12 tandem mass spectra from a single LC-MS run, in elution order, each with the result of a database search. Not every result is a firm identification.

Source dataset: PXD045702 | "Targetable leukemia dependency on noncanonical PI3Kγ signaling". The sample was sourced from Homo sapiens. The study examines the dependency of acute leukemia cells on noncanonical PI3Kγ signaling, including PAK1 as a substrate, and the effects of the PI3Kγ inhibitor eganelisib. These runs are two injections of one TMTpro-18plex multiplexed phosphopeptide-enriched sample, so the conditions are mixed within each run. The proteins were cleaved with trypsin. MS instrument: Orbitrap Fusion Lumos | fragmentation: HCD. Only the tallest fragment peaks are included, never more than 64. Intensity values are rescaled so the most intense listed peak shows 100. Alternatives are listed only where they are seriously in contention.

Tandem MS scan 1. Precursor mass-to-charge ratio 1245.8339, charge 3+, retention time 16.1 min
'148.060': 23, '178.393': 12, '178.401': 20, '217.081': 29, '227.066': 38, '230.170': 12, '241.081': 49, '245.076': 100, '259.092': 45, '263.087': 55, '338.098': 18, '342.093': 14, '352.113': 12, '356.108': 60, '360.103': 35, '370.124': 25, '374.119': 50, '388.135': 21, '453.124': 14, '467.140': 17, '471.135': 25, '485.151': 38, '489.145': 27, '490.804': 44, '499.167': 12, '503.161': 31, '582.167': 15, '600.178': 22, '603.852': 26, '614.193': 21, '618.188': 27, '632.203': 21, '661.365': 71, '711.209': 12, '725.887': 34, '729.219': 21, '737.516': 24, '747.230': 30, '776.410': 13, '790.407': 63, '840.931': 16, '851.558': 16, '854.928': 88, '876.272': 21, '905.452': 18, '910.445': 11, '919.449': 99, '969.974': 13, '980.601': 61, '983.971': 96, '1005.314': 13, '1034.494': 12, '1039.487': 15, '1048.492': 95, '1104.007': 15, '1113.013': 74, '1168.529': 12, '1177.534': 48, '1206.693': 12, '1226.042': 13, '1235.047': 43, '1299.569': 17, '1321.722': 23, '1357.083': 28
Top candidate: (+304.21)-K(+304.21)NEPEDEEEEEEEEDEDEEEEDEDE
How sure: confident, 99%
Fragment matches: 148.06: y1+, 241.08: internal EE-H2O, 245.08: y2-H2O+, 259.09: internal EE, 263.09: y2+, 342.09: internal DED-H2O, 360.10: internal DED, 370.12: internal EEE-H2O, 374.12: y3-H2O+, 388.14: internal EEE, 489.15: y4-H2O+, 490.80: b3++, 503.16: internal EDEE, 603.85: b5++, 618.19: y5-H2O+, 661.37: b6++, 725.89: b7++, 737.52: b1+, 747.23: y6-H2O+, 790.41: b8++, 851.56: b2+, 854.93: b9++, 876.27: y7-H2O+, 910.45: b10-H2O++, 919.45: b10++, 980.60: b3+, 983.97: b11++, 1005.31: y8-H2O+, 1039.49: b12-H2O++, 1048.49: b12++, 1104.01: b13-H2O++, 1113.01: b13++, 1168.53: b14-H2O++, 1177.53: b14++, 1206.69: b5+, 1226.04: b15-H2O++, 1235.05: b15++, 1299.57: b16++, 1321.72: b6+, 1357.08: b17++

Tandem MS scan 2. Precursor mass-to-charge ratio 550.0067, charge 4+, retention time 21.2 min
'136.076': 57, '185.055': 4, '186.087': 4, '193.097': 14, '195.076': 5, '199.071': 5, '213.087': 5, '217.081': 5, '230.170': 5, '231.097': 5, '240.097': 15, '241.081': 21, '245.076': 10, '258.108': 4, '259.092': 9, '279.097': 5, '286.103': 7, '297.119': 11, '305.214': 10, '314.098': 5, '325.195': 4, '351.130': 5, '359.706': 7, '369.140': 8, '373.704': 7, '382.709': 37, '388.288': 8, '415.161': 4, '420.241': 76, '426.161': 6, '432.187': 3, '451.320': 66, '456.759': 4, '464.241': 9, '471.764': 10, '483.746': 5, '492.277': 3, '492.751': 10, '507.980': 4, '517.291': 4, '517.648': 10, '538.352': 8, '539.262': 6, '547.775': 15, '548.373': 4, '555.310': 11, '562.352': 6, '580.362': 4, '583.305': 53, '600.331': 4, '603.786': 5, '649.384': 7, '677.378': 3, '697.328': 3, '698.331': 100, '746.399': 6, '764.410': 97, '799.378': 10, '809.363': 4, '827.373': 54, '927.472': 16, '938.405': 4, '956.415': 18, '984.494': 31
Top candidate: (+304.21)-DYDEEEQGYDS(-18.01)EK(+304.21)
How sure: fairly confident, 90%
Fragment matches: 136.08: imm(Y), 185.06: internal DS(-18.01), 186.09: internal QG, 199.07: internal S(-18.01)E, 217.08: internal DE-CO, 231.10: internal EE-CO, 240.10: internal EQ-H2O, 241.08: internal EE-H2O, 245.08: internal DE, 258.11: internal EQ, 259.09: internal EE, 279.10: internal YD, 305.21: cleaved tag, 314.10: internal DS(-18.01)E, 325.20: y3++, 373.70: y4-H2O++, 382.71: y4++, 420.24: b1+, 451.32: y1+, 464.24: y5++, 483.75: y6-H2O++, 492.75: y6++, 547.78: y7-H2O++, 555.31: a2+, 562.35: y2-H2O+, 580.36: y2+, 583.31: b2+, 649.38: y3+, 698.33: b3+, 746.40: y4-H2O+, 764.41: y4+, 799.38: a4+, 809.36: b4-H2O+, 827.37: b4+, 927.47: y5+, 938.41: b5-H2O+, 956.42: b5+, 984.49: y6+

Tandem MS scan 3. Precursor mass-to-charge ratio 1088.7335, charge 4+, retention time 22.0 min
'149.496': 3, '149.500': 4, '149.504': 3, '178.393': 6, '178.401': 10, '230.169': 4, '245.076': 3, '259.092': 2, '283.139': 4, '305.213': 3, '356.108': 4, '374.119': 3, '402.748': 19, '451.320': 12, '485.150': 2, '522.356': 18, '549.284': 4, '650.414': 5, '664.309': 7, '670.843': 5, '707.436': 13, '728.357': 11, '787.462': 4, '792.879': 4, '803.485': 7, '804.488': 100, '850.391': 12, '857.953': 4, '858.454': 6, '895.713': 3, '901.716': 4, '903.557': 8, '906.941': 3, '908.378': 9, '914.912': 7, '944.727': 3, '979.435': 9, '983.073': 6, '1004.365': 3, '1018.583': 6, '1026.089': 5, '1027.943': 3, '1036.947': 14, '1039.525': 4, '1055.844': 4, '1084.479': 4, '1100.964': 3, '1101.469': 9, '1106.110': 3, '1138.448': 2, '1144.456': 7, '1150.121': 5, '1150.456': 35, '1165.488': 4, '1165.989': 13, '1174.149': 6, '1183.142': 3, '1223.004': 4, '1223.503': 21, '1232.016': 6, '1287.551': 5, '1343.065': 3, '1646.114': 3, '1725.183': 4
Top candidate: EDDEDK(+304.21)DEDEEDEEDK(+304.21)EEDEEEDVPGQAK(+304.21)
How sure: fairly confident, 90%
Fragment matches: 245.08: b2+, 259.09: internal EE, 283.14: internal PGQ, 305.21: cleaved tag, 356.11: internal EDE-H2O, 374.12: internal EDE, 402.75: y5++, 451.32: y1+, 522.36: y2+, 650.41: y3+, 707.44: y4+, 787.46: y5-NH3+, 804.49: y5+, 901.72: b17+++, 903.56: y6+, 944.73: b18+++, 983.07: b19+++, 1018.58: y7+, 1026.09: b20+++, 1084.48: p-NH3++++, 1150.46: b23+++, 1287.55: b16++, 1343.07: b17-H2O++, 1725.18: b23++

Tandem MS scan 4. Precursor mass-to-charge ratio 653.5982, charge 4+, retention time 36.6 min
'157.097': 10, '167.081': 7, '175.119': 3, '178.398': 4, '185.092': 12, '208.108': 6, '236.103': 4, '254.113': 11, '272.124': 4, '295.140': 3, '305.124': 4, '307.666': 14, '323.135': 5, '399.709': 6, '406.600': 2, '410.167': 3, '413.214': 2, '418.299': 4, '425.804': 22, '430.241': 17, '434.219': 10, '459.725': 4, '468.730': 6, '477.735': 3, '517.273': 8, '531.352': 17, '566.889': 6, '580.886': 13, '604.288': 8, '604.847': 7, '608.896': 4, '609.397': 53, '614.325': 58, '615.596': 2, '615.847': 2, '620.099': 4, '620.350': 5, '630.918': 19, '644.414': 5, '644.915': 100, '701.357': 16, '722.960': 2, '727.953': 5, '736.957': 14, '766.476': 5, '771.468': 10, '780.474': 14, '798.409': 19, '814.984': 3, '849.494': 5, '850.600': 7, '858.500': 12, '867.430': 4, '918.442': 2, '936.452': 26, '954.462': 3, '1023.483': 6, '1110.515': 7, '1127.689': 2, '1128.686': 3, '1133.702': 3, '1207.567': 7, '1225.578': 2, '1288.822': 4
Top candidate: (+304.21)-LK(+304.21)PGGVGAPSSSS(+79.97)PSPSPSAR
How sure: fairly confident, 95%
Fragment matches: 157.10: internal GV, 167.08: internal PS-H2O, 175.12: y1+, 185.09: internal PS, 254.11: internal PSS-H2O, 272.12: internal PSS, 307.67: y6++, 399.71: y8++, 413.21: y4-NH3+, 418.30: b1+, 425.80: b2++, 430.24: y4+, 434.22: y9-H3PO4++, 477.74: y10-H3PO4++, 517.27: y5+, 531.35: b5++, 580.89: b6++, 609.40: b7++, 614.33: y6+, 644.92: b8++, 701.36: y7+, 727.95: b10-H2O++, 736.96: b10++, 771.47: b11-H2O++, 780.47: b11++, 798.41: y8+, 814.98: b12-H2O++, 850.60: b2+, 858.50: b13-H3PO4++, 867.43: y9-H3PO4+, 954.46: y10-H3PO4+, 1225.58: y13-H3PO4+, 1288.82: b8+

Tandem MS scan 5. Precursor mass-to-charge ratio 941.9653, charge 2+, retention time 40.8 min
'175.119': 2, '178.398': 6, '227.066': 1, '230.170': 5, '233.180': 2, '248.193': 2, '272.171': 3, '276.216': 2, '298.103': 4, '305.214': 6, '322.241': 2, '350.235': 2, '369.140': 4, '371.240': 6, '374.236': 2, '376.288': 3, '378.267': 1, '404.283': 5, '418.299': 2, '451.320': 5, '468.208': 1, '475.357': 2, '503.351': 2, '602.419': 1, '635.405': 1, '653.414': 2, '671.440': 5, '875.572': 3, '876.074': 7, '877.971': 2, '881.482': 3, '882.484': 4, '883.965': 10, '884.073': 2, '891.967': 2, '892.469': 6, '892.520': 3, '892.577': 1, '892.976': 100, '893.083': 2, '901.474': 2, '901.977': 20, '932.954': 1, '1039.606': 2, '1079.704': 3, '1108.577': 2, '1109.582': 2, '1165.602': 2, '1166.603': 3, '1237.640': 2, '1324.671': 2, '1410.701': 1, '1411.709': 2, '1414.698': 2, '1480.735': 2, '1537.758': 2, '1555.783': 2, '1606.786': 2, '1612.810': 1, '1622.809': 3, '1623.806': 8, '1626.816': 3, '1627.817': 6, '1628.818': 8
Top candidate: not identified

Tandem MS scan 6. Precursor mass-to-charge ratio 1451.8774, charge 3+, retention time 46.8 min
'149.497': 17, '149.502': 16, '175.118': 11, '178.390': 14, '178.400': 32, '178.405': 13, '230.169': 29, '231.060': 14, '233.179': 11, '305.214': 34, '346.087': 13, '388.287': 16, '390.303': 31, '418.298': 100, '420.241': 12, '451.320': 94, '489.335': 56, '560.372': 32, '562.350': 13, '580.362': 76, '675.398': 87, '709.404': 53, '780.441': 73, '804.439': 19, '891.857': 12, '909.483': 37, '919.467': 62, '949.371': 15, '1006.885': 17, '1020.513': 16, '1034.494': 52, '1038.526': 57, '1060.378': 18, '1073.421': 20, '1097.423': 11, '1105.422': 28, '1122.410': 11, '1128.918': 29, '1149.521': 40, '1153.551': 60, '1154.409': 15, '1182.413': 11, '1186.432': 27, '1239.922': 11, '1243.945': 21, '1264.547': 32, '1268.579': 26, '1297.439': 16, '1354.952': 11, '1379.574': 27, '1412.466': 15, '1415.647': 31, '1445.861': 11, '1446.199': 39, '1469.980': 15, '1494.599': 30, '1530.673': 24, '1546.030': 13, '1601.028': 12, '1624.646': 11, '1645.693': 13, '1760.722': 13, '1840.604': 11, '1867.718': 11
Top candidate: unassigned

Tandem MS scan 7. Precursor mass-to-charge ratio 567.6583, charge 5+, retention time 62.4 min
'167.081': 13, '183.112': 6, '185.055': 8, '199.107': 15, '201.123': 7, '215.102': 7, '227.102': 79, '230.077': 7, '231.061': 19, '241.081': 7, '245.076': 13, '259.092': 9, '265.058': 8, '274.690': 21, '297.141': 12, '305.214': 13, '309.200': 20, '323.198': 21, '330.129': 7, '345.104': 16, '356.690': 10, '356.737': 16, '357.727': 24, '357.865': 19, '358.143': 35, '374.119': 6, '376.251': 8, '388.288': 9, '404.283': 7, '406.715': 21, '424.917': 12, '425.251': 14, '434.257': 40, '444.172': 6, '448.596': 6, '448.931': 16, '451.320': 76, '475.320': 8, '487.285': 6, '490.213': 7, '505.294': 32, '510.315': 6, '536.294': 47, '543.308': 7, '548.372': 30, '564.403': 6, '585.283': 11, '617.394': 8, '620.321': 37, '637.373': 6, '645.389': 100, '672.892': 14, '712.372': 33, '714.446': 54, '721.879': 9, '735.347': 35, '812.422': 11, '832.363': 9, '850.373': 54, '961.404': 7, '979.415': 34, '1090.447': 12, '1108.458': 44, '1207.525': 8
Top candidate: (+304.21)-EADDDEEVDDNIPEMPS(+79.97)PK(+304.21) as its M+1 isotope
How sure: confident, 98%
Fragment matches: 199.11: internal PE-CO, 215.10: internal VD, 227.10: internal PE, 230.08: internal DN, 231.06: internal DD, 241.08: internal EE-H2O, 245.08: internal DE, 259.09: internal EE, 265.06: internal PS(+79.97), 274.69: y2++, 305.21: cleaved tag, 309.20: y3-H3PO4++, 330.13: internal VDD, 345.10: internal DDN, 357.73: y4-H3PO4++, 358.14: internal PEM, 374.12: internal DEE, 406.72: y4++, 434.26: b1+, 444.17: internal VDDN, 451.32: y1+, 487.29: b2-H2O+, 505.29: b2+, 536.29: y7-H3PO4++, 548.37: y2+, 585.28: y7++, 617.39: y3-H3PO4+, 620.32: b3+, 714.45: y4-H3PO4+, 735.35: b4+, 812.42: y4+, 832.36: b5-H2O+, 850.37: b5+, 961.40: b6-H2O+, 979.42: b6+, 1090.45: b7-H2O+, 1108.46: b7+, 1207.53: b8+

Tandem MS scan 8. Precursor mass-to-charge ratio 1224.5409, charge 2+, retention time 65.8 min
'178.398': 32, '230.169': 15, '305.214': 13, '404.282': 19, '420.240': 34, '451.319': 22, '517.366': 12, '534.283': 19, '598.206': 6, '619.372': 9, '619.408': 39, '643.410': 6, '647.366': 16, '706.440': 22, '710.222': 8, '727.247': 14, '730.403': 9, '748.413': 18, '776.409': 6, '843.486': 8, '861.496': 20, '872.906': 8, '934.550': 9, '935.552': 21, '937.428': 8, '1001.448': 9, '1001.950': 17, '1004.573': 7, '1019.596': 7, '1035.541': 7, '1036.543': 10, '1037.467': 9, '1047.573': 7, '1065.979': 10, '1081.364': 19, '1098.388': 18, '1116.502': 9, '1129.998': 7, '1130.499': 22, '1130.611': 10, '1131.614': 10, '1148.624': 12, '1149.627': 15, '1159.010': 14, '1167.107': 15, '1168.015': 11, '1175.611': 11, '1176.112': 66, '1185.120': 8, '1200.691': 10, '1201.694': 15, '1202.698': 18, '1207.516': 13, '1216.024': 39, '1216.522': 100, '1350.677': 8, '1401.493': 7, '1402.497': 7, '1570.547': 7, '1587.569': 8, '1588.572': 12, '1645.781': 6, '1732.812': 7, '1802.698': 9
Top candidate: (+304.21)-DNLTLWTSDQQDEEAGEGN + a sodium ion in place of a proton (+21.982 Da) (site open)
How sure: fairly confident, 90%
Fragment matches: 305.21: cleaved tag, 420.24: b1+, 534.28: b2+, 598.21: y6+, 619.37: a3+, 647.37: b3+, 710.22: y7-NH3+, 727.25: y7+, 730.40: b4-H2O+, 748.41: b4+, 843.49: b5-H2O+, 861.50: b5+, 1047.57: b6+, 1081.36: y10-NH3+, 1098.39: y10+, 1130.61: b7-H2O+, 1131.61: b7-H2O+ isotope, 1148.62: b7+, 1149.63: b7+ isotope, 1216.02: p-NH3++, 1216.52: p-NH3++ isotope, 1350.68: b9+, 1401.49: y13+, 1402.50: y13+ isotope, 1570.55: y14-NH3+, 1587.57: y14+, 1588.57: y14+ isotope

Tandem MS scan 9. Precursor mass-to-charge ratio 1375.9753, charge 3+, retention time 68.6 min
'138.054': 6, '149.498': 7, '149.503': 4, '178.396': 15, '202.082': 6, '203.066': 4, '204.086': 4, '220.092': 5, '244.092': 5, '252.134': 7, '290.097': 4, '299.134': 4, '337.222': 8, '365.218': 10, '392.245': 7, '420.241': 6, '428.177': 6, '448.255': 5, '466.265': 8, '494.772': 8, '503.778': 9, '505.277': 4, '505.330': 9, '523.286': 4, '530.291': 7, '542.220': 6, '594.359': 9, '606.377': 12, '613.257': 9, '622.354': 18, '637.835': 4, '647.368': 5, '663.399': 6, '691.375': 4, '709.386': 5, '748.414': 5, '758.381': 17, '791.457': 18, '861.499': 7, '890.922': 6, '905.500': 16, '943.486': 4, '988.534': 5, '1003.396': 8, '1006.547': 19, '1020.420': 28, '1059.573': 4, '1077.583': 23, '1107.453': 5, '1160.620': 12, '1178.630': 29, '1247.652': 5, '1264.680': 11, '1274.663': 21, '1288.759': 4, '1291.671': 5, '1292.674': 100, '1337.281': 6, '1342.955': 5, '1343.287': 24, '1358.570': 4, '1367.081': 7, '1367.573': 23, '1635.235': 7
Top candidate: (+304.21)-SLTGQNTATNPPGLTGVSFSSSSSSSSSSSPSNENATSNS as its M+1 isotope
How sure: fairly confident, 90%
Fragment matches: 202.08: y2-H2O+, 203.07: y2-NH3+, 220.09: y2+, 244.09: internal NE, 252.13: internal PPG, 290.10: y3-NH3+, 299.13: internal PSN, 365.22: internal PPGL, 392.25: b1+, 428.18: internal PSNE, 466.27: internal PPGLT, 505.33: b2+, 523.29: internal PPGLTG, 542.22: internal PSNEN, 606.38: b3+, 613.26: internal PSNENA, 663.40: b4+, 791.46: b5+, 905.50: b6+, 988.53: b7-H2O+, 1003.40: y10-NH3+, 1006.55: b7+, 1020.42: y10+, 1059.57: b8-H2O+, 1077.58: b8+, 1107.45: y11+, 1160.62: b9-H2O+, 1178.63: b9+, 1264.68: a10+, 1274.66: b10-H2O+, 1292.67: b10+

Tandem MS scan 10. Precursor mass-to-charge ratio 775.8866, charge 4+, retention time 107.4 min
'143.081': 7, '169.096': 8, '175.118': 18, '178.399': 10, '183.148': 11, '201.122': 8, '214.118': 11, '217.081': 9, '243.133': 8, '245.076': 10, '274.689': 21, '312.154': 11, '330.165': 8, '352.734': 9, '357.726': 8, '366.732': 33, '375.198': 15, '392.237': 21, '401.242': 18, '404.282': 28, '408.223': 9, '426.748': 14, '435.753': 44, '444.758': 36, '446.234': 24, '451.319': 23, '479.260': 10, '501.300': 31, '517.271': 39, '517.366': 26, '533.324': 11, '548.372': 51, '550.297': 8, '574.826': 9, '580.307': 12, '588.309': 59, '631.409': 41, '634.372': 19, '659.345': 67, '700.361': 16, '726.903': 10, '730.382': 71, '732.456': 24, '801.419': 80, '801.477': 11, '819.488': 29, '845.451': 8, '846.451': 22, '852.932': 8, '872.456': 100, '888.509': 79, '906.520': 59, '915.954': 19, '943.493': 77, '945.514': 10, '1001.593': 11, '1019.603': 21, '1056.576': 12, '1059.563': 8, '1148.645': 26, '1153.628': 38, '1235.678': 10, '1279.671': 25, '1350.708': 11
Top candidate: (+304.21)-VLNTSSLESATDEAGS(+79.97)PLAAAAAAAAAER as its M+1 isotope
How sure: fairly confident, 95%
Fragment matches: 143.08: internal AA, 175.12: y1+, 201.12: internal SL, 214.12: internal AAA, 217.08: internal ES, 243.13: internal LE, 245.08: internal DE, 312.15: internal SLE-H2O, 330.17: internal SLE, 375.20: y3+, 404.28: b1+, 446.23: y4+, 517.27: y5+, 517.37: b2+, 588.31: y6+, 631.41: b3+, 659.35: y7+, 730.38: y8+, 732.46: b4+, 801.42: y9+, 801.48: b5-H2O+, 819.49: b5+, 872.46: y10+, 888.51: b6-H2O+, 906.52: b6+, 943.49: y11+, 1001.59: b7-H2O+, 1019.60: b7+, 1056.58: y12+, 1148.65: b8+, 1153.63: y13+, 1235.68: b9+, 1279.67: y15-H3PO4+, 1350.71: y16-H3PO4+

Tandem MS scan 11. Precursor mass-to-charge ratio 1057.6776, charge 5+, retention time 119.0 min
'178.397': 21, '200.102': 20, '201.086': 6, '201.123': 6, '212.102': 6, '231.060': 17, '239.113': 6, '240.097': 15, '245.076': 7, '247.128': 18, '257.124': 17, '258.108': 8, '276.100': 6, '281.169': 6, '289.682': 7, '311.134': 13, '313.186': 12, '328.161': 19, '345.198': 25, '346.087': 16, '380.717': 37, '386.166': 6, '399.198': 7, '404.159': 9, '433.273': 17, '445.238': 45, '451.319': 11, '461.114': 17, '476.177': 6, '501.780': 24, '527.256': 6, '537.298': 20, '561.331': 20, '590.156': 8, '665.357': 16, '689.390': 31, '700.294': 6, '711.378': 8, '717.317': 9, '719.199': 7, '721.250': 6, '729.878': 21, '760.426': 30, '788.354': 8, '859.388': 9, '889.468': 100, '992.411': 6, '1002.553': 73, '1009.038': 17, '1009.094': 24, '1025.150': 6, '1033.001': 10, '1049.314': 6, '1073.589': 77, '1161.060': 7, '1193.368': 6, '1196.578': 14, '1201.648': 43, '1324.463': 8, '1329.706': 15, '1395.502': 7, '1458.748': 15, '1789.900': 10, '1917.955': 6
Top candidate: no reliable match

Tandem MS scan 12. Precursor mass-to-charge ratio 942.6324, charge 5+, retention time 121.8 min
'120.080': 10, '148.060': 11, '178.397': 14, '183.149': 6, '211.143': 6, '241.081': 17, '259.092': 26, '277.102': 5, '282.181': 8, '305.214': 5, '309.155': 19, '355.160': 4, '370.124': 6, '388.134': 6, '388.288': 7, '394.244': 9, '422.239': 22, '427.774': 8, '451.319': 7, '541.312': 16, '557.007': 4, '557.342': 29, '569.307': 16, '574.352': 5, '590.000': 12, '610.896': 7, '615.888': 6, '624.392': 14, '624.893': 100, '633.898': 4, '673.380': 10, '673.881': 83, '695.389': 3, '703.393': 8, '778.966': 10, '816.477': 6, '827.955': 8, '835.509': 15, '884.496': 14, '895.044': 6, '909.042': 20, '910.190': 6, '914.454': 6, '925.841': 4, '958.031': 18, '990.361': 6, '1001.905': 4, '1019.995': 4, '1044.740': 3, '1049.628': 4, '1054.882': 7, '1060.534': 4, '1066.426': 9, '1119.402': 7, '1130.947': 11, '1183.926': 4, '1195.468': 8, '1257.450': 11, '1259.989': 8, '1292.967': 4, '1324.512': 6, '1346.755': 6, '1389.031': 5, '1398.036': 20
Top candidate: (+304.21)-SIS(+79.97)EIK(+304.21)PPNLFPLAPQEITHC(+57.02)HDEDDDEEEEEEE
How sure: tentative, 60%
Lower-ranked matches: (+304.21)-S(+79.97)ISEIK(+304.21)PPNLFPLAPQEITHC(+57.02)HDEDDDEEEEEEE (doubtful, 30%)
Fragment matches (top candidate): 120.08: imm(F), 148.06: y1+, 183.15: internal PL-CO, 211.14: internal PL, 259.09: y2-H2O+, 277.10: y2+, 282.18: internal PLA, 305.21: cleaved tag, 309.16: internal PPN, 355.16: internal PQE, 388.13: y3-H2O+, 422.24: internal PPNL, 569.31: internal PPNLF, 574.35: b3-H3PO4+, 624.89: b6-H3PO4++, 673.88: b6++, 703.39: b4-H3PO4+, 778.97: b9-H3PO4++, 816.48: b5-H3PO4+, 827.96: b9++, 835.51: b10-H3PO4++, 884.50: b10++, 909.04: b11-H3PO4++, 914.45: b5+, 958.03: b11++, 1049.63: b14-H3PO4++, 1257.45: y20++, 1292.97: y21++, 1346.76: b6+, 1389.03: y23-H2O++, 1398.04: y23++